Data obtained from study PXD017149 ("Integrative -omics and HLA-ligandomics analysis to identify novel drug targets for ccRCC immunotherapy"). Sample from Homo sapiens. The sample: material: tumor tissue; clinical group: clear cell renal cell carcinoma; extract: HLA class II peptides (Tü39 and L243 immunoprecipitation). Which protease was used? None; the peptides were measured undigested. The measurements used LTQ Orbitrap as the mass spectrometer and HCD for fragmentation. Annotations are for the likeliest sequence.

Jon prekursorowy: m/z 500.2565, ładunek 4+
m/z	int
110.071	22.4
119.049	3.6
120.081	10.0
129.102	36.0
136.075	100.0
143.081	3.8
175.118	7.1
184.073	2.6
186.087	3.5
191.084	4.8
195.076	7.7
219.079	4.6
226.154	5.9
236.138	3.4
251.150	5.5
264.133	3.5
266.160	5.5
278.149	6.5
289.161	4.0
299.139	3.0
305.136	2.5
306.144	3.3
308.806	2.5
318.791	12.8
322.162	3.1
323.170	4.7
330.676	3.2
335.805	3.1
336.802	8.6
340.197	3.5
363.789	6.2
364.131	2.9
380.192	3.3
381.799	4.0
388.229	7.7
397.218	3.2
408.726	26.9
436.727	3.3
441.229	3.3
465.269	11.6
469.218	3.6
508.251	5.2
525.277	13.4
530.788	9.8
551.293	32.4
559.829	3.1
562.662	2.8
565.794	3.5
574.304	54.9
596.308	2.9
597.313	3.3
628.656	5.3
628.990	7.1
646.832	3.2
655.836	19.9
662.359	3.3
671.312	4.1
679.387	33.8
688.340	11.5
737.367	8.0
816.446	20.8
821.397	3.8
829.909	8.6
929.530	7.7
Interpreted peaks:
Imm-H: 110.071
Imm-Y: 136.075
y1: 175.118
internal GQ: 186.087
internal SM-CO: 191.084
b2-NH3: 195.076
internal SM: 219.079
internal PK: 226.154
internal LH: 251.150
internal HK: 266.160
y2: 289.161
b3-NH3: 323.170
b3: 340.197
b4-NH3: 380.192
y3: 388.229
b4: 397.218
y6++: 408.726
y7++: 465.269
internal SMLH: 469.218
b5-NH3: 508.251
b5: 525.277
y8++: 530.788
y4: 551.293
y9-NH3++: 565.794
y9++: 574.304
y14+++: 596.308
y15+++: 628.656
y15+++ isotope: 628.990
y10-H2O++: 646.832
y10++: 655.836
y5-NH3: 662.359
b6-NH3: 671.312
y5: 679.387
b6: 688.340
y11++: 737.367
y6: 816.446
y13-NH3++: 821.397
y13++: 829.909
y7: 929.530
Assignment: NPKGQYYSMLHKYVNR - firm, 99%
Bonds covered: 15 of 15 | Species: Homo sapiens